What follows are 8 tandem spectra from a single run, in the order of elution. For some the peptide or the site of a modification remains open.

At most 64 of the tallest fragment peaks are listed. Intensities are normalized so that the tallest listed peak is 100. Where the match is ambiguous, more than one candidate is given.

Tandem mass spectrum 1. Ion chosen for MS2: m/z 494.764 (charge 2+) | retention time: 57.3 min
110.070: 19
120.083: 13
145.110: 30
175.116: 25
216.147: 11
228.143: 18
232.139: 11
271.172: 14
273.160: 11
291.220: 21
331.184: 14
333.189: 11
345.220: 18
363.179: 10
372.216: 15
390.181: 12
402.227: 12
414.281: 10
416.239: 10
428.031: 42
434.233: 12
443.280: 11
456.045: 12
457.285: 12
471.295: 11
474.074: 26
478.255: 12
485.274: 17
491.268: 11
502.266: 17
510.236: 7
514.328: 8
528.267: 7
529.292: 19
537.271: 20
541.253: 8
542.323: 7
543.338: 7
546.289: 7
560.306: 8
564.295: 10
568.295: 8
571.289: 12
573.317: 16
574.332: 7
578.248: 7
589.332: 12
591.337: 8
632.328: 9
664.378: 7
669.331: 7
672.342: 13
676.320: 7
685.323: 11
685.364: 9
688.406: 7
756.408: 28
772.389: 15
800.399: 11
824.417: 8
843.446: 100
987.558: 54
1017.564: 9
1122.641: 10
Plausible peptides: {"(itraq4)-NNGVDLGR": "50%"}
Peaks accounted for: 175.12 [y1+], 232.14 [y2+], 345.22 [y3+], 529.29 [b4+], 402.23 [a3+], 145.11 [cleaved tag]

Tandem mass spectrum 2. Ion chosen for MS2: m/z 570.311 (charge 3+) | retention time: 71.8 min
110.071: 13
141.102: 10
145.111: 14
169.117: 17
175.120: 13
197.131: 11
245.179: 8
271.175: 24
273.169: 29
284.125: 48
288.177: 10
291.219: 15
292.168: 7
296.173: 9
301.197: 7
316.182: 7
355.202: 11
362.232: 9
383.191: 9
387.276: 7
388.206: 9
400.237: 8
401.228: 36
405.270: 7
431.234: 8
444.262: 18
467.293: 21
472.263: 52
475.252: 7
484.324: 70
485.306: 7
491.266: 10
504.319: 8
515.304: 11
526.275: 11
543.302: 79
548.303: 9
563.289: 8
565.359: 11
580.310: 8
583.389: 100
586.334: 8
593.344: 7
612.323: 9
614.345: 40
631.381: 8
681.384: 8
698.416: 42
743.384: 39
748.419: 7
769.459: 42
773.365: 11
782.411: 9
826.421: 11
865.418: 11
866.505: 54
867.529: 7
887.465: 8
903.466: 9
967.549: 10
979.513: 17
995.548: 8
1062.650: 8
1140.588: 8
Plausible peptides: no confident match
Seems to contain ions of: (itraq4)-QQAAAETPADVPVIR, charge 3, m/z 570.65; its peaks: 175.12 [y1+], 401.23 [b2+], 472.26 [b3+], 484.32 [y4+], 543.30 [b4+], 583.39 [y5+], 698.42 [y6+], 743.38 [b6+], 769.46 [y7+], 866.51 [y8+]

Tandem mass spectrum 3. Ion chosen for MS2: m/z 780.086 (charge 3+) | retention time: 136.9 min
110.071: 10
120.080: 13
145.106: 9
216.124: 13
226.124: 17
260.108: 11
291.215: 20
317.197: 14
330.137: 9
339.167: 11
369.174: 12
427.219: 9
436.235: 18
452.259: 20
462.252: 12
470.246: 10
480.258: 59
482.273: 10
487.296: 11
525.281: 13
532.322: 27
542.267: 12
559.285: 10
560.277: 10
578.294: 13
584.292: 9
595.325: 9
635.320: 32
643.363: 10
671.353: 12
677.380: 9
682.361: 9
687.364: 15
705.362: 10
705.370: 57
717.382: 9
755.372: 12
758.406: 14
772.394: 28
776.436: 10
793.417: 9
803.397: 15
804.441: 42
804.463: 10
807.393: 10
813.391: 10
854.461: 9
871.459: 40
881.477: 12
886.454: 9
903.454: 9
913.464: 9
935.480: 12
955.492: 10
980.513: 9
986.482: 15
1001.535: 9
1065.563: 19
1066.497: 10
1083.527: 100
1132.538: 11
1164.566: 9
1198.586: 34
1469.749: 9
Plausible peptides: {"(itraq4)-NNVANTQNLLDAMLRHDVR": "50%", "(itraq4)-QWHLM(ox)LHTQQNRAIEK(itraq4) as its M+1 isotope": "5%"}
The evidence is split between these peptides.
Peaks accounted for for the leading candidate: 682.36 [y5+], 758.41 [b6+], 886.45 [b7+], 980.51 [y8-NH3+], 525.28 [b4-H2O+], 110.07 [Imm-H]

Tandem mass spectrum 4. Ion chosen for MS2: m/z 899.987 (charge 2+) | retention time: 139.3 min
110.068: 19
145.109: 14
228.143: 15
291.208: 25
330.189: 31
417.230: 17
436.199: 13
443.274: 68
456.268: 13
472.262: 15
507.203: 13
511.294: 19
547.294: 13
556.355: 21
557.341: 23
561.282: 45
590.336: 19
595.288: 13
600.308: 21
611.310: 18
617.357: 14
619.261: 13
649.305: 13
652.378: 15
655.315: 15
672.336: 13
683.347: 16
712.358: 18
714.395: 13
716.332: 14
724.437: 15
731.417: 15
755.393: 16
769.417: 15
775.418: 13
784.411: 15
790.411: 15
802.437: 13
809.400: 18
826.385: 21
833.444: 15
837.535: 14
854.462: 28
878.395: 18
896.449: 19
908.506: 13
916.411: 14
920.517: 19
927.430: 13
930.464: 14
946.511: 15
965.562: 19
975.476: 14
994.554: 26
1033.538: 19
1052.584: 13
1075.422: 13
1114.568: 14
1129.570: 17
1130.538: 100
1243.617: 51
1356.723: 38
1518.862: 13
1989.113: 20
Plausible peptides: unknown

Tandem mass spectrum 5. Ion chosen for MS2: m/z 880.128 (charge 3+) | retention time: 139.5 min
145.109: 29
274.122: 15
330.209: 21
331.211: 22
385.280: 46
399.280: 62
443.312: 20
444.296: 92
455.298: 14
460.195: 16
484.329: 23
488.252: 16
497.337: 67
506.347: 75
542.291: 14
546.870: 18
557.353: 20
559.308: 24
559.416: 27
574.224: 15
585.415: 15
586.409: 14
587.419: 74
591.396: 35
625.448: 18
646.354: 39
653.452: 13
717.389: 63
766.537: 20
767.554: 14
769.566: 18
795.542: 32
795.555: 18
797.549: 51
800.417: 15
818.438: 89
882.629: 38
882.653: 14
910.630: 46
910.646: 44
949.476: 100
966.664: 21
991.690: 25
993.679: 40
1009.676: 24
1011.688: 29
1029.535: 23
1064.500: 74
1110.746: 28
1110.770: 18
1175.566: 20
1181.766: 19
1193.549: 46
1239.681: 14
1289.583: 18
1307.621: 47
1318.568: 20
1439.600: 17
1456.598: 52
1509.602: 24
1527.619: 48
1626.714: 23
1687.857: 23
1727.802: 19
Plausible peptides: no confident match

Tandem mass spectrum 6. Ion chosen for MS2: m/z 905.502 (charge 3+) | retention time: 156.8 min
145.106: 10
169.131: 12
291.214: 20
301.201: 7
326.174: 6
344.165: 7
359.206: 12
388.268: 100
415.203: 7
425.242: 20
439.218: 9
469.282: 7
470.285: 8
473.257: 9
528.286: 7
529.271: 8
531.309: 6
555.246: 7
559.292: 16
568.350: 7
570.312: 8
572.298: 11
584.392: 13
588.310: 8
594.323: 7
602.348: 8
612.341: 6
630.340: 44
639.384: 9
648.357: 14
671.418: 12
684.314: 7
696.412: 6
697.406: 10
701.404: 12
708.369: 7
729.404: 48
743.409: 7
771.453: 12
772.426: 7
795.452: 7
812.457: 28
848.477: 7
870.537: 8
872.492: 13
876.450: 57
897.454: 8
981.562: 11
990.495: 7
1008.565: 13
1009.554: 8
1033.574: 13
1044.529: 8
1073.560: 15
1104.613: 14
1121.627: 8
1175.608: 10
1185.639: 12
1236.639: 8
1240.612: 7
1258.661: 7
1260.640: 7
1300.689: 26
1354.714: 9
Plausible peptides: unassigned

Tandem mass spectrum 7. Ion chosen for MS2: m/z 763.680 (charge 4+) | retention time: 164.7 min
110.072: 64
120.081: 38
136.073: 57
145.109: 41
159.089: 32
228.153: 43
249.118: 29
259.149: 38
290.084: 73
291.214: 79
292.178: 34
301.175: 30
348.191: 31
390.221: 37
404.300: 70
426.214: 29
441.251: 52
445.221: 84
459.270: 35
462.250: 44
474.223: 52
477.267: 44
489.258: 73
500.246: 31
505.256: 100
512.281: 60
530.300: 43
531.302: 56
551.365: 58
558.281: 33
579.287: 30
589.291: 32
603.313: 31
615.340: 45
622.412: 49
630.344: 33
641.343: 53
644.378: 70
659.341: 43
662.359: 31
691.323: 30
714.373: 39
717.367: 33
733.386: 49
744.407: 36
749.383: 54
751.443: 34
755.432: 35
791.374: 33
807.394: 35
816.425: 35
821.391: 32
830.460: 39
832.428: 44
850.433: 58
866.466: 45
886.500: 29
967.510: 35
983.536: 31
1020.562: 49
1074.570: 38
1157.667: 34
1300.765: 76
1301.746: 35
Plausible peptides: not identified

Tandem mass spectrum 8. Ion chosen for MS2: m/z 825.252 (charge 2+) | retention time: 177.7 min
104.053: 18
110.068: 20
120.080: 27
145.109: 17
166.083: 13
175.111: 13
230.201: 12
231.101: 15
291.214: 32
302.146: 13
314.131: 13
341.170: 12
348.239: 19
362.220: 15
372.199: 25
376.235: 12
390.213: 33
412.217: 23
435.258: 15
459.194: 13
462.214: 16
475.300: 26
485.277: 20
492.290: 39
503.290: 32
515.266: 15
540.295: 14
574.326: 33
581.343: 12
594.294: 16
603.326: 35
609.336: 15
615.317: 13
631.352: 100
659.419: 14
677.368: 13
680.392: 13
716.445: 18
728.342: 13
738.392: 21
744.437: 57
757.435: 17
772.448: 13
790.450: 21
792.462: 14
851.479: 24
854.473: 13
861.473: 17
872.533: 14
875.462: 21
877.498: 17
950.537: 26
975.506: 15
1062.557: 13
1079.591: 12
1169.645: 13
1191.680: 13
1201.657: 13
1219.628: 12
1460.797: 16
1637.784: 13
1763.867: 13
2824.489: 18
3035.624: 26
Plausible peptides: no reliable match

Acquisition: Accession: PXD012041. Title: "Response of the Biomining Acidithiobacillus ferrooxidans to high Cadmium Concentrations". Species sampled: Acidithiobacillus ferrooxidans ATCC 53993. Conditions of this sample: strain: ATCC 53993; material: cells; itraq mix: control (114), adapted to 100 mM CdSO4 (115), 60 min shock in 75 mM CdSO4 (116). Enzymatic digestion was performed using trypsin. The mass spectrometer used for acquisition was TripleTOF 5600.